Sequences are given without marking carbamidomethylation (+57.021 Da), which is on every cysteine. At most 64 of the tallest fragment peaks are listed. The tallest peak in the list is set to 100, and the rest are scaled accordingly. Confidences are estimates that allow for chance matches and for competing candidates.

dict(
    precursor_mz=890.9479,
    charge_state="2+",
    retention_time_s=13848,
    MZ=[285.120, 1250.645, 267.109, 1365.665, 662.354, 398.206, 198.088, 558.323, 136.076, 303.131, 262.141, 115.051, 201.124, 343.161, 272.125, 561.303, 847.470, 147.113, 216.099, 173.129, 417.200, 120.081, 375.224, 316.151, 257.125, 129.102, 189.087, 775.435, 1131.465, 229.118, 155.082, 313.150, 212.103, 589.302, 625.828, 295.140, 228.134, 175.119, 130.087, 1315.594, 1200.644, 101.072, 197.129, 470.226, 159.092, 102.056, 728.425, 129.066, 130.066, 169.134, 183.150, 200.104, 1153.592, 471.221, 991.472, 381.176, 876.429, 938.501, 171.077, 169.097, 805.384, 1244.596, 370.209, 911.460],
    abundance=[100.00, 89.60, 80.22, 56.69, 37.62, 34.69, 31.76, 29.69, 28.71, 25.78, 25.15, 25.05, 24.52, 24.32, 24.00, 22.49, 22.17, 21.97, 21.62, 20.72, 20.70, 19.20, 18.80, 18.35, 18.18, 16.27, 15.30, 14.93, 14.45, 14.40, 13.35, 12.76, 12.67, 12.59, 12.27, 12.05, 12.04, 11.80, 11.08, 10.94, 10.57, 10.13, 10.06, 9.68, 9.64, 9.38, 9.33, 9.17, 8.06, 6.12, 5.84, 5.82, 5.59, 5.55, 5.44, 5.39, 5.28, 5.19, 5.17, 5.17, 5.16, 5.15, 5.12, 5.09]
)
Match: (+43.01)-ATSIDPNTYITWIDK
How sure: almost certain, 99%
Mods: carbamylation on the N-terminus; Formula: C80H121N19O27; Monoisotopic mass: 1779.8679 Da; Error: +7.5 ppm; Explained intensity: 65%; Source protein: Cytoplasmic dynein 1 heavy chain 1 (DYNC1H1, Q14204); Residues whose order the peaks leave open: N7-T8
Fragment ions: 115.051 is b1; 129.102 is y1-18; 130.087 is y1-17; 136.076 is immonium Y; 147.113 is y1; 159.092 is immonium W; 171.077 is int TS-18; 173.129 is int SI-28; 189.087 is int TS; 198.088 is b2-18; 201.124 is int SI; 212.103 is int PN; 216.099 is b2; 229.118 is int ID; 262.141 is y2; 285.120 is b3-18; 295.140 is int PNT-18; 303.131 is b3; 313.150 is int PNT; 316.151 is int SID; 375.224 is y3; 398.206 is b4-18; 417.200 is int TSID; 561.303 is y4; 589.302 is int PNTYI; 625.828 is y10^2+; 662.354 is y5; 775.435 is y6; 938.501 is y7; 1153.592 is y9; 1250.645 is y10; 1365.665 is y11

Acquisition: The specimen is from Homo sapiens. The protease used was trypsin. Fragmentation: HCD.